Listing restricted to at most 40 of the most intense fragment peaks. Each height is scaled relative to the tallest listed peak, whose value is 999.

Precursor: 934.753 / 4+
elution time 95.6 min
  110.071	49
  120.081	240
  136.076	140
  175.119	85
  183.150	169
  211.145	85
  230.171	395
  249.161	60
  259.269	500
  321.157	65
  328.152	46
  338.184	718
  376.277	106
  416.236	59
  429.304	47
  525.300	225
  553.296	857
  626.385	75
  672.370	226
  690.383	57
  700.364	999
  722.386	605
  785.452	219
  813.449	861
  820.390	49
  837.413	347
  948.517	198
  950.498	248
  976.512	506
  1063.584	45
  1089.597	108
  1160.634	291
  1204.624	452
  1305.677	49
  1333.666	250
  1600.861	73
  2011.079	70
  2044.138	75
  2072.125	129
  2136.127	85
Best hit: [TMT6plex]-EGHFLYIDEINM[Oxidation]AK[TMT6plex]PETLPILN[Deamidated]GVLDYR [near certain, 99%]
Mods: a TMT 6/10/11-plex tag on the N-terminus, oxidation on M12, a TMT 6/10/11-plex tag on K14 and deamidation on N22 | Monoisotopic mass: 3734.9635 Da | Bond coverage: 16 of 27 | Neutral mass: 3734.983 Da | Order not shown by the fragments: E1-G2, I10-K14, P15-L18, G23-D26
Fragment matches:
  110.071	49 <Imm-H>
  120.081	240 <Imm-F>
  136.076	140 <Imm-Y>
  175.119	85 <y1>
  183.150	169 <int(LP-CO)>
  211.145	85 <int(LP)>
  230.171	395 <whole tag>
  249.161	60 <n/a>
  259.269	500 <n/a>
  321.157	65 <y2-NH3>
  328.152	46 <int(PET)>
  338.184	718 <y2>
  376.277	106 <n/a>
  416.236	59 <b2>
  429.304	47 <int(AK[TMT6plex])>
  525.300	225 <a3>
  553.296	857 <b3>
  626.385	75 <n/a>
  672.370	226 <a4>
  690.383	57 <int(NM[Oxidation]AK[TMT6plex])>
  700.364	999 <b4>
  722.386	605 <y6>
  785.452	219 <a5>
  813.449	861 <b5>
  820.390	49 <y7-NH3>
  837.413	347 <y7>
  948.517	198 <a6>
  950.498	248 <y8>
  976.512	506 <b6>
  1063.584	45 <y9>
  1089.597	108 <b7>
  1160.634	291 <y10>
  1204.624	452 <b8>
  1305.677	49 <a9>
  1333.666	250 <b9>
  1600.861	73 <y14>
  2011.079	70 <n/a>
  2044.138	75 <n/a>
  2072.125	129 <b14-CH4SO>
  2136.127	85 <b14>

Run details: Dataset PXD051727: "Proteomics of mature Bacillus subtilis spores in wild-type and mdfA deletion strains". Derived from Bacillus subtilis PY79. Sample conditions: strain: PY79; material: mature spores; extract: high pH reversed-phase peptide fraction; fraction: 4. Proteolysis: trypsin. The instrument used was Orbitrap Fusion.